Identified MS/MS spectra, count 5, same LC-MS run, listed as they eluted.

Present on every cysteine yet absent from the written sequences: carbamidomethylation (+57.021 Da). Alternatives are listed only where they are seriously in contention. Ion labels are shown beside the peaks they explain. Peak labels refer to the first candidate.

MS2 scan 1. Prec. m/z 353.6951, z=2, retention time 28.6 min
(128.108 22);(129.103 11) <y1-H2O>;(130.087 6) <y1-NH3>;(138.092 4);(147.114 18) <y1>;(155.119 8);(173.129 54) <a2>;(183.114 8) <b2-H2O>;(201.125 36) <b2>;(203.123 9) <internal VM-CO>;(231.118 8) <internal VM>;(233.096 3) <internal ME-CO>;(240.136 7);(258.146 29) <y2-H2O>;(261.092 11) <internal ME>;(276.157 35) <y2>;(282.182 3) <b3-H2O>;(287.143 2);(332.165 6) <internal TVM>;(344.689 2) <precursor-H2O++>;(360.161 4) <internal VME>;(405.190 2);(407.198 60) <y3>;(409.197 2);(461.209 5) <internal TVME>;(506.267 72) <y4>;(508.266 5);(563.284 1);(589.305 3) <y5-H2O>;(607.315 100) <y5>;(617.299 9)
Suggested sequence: VTVMEK, 99%
Chemical formula: C30H55N7O10S; Monoisotopic mass: 705.3731 Da; Explained intensity: 89%; Stretches of unproven order: none

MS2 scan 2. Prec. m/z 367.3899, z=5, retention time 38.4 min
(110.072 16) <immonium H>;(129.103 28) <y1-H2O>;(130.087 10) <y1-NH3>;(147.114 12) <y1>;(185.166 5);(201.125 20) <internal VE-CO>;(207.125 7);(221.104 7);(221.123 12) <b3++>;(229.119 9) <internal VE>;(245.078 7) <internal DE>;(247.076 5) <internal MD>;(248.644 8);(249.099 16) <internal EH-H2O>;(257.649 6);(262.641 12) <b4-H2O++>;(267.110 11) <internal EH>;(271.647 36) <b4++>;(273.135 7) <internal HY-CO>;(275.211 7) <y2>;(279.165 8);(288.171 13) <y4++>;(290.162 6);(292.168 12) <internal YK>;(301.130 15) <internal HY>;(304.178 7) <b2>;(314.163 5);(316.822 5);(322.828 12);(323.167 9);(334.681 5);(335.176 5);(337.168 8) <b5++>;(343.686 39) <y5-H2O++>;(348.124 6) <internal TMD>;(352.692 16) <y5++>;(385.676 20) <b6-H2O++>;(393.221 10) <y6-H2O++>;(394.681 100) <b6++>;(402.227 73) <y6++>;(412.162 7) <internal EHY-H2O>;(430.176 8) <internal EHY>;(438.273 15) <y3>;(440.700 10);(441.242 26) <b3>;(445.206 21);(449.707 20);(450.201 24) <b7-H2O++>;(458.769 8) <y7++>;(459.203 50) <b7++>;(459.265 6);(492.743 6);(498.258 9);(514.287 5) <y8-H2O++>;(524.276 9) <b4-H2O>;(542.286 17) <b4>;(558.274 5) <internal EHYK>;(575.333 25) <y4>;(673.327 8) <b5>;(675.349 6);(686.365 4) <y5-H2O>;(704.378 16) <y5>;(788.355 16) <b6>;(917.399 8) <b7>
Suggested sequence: RFHTMDELVEHYKK, 99%
Chemical formula: C82H125N23O23S; Monoisotopic mass: 1831.9039 Da; Explained intensity: 82%; Stretches of unproven order: R1-F2

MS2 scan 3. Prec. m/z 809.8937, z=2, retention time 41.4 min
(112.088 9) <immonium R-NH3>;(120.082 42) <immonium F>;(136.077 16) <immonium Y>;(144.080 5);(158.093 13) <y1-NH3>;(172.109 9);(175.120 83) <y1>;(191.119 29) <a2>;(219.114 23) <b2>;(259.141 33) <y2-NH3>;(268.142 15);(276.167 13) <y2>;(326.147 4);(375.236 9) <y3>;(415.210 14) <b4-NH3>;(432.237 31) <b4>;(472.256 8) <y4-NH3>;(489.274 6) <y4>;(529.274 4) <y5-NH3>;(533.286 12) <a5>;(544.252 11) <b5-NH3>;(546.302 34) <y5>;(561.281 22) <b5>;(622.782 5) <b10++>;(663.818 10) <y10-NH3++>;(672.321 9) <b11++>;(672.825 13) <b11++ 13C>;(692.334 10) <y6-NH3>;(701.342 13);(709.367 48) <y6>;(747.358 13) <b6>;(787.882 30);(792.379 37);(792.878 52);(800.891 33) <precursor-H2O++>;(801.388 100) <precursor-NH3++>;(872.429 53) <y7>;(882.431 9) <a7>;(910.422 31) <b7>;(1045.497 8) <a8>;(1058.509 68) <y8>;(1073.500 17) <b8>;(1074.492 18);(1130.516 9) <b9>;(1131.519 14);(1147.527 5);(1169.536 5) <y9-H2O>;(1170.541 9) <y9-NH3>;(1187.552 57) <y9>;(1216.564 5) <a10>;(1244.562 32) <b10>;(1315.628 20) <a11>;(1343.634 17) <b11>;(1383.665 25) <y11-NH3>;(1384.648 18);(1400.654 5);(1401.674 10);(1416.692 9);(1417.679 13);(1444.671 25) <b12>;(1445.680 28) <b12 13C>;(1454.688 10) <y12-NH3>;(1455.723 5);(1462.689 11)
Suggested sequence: FAGREWYYGNVTR, 99%
Chemical formula: C75H103N21O20; Monoisotopic mass: 1617.7688 Da; Explained intensity: 80%; Stretches of unproven order: F1-A2, G3-R4

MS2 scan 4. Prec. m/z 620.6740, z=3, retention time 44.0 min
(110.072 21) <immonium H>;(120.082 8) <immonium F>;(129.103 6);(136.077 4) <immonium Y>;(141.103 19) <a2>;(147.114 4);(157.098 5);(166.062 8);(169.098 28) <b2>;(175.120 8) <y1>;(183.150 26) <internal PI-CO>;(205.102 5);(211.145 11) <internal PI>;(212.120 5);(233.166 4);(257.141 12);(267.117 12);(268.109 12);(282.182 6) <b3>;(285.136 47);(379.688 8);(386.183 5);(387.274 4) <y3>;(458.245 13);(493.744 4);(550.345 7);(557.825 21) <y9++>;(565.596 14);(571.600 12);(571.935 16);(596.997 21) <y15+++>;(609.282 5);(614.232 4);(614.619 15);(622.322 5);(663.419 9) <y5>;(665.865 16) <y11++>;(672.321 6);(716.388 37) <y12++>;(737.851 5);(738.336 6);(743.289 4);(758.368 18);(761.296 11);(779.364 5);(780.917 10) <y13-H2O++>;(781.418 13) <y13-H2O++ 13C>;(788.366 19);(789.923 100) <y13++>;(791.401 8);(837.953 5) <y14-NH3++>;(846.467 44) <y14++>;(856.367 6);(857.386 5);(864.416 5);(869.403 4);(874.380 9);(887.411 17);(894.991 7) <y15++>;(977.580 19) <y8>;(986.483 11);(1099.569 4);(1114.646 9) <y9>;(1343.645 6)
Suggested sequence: APIFTSEHGEKLYLVR, 99%
Chemical formula: C86H134N22O24; Monoisotopic mass: 1858.9941 Da; Explained intensity: 54%; Stretches of unproven order: S6-E7, G9-K11, L12-Y13, L14-V15

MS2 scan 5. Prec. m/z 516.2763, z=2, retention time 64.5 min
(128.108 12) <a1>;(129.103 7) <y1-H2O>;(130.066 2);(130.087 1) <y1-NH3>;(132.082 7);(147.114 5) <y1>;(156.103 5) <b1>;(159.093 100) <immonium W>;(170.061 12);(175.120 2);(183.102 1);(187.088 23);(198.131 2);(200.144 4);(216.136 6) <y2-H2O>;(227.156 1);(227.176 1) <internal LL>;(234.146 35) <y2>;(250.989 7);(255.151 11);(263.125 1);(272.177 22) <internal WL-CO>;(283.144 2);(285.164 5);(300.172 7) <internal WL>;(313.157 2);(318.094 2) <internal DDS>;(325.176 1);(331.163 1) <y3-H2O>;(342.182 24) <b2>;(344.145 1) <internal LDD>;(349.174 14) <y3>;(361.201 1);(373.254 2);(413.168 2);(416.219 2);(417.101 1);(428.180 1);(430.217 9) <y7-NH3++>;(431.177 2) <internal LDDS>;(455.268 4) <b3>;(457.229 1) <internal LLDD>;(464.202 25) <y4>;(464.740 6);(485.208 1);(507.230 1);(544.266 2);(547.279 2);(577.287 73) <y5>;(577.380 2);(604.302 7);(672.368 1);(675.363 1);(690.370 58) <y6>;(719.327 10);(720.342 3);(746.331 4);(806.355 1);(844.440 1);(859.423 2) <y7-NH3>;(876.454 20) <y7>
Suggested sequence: [+42.0106]-LWLLDDSK, 99%
Chemical formula: C48H74N10O15; Monoisotopic mass: 1030.5335 Da; Explained intensity: 76%; Stretches of unproven order: none

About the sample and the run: Species: Homo sapiens. The enzyme used for digestion was trypsin. Acquired with HCD fragmentation.